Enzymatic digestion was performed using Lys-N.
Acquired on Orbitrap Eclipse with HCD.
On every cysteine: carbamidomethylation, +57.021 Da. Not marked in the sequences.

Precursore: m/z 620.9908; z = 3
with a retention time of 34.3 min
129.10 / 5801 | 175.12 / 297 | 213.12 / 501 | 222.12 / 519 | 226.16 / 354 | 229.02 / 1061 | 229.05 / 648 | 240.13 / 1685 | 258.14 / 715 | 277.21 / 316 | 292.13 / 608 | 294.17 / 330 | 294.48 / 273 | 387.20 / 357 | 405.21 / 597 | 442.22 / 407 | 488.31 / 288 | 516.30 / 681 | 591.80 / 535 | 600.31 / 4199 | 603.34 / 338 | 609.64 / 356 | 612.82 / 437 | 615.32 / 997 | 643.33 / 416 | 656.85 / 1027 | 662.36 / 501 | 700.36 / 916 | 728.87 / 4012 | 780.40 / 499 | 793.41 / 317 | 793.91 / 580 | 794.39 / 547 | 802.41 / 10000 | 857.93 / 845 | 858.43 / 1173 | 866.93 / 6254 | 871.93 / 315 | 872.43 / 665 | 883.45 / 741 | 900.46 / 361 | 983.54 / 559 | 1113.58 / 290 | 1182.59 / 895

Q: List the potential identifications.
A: KEFGSLPTTPSEQRQR (99%)

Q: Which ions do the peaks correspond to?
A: y1 = 175.12, b2-H2O = 240.13, b2 = 258.14, internal FGS = 292.13, y4++ = 294.17, b3-H2O = 387.20, b3 = 405.21, y7-NH3++ = 442.22, y10-NH3++ = 591.80, y10++ = 600.31, prec-NH3+++ = 615.32, y11++ = 656.85, b6 = 662.36, y12++ = 700.36, y13++ = 728.87, y14-H2O++ = 793.41, y14-H2O++ M+1 = 793.91, y14++ = 802.41, y15-H2O++ = 857.93, y15-NH3++ = 858.43, y15++ = 866.93, y7 = 900.46, y10-NH3 = 1182.59

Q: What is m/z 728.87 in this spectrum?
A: The signal at m/z 728.87 is annotated y13++: the last 13 residues (GSLPTTPSEQRQR), charge 2+.

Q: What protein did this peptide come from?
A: Syntaxin-7 (STX7, O15400), residues 71 to 86.

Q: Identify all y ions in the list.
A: y1, y4, y7, y10, y11, y12, y13, y14 and y15.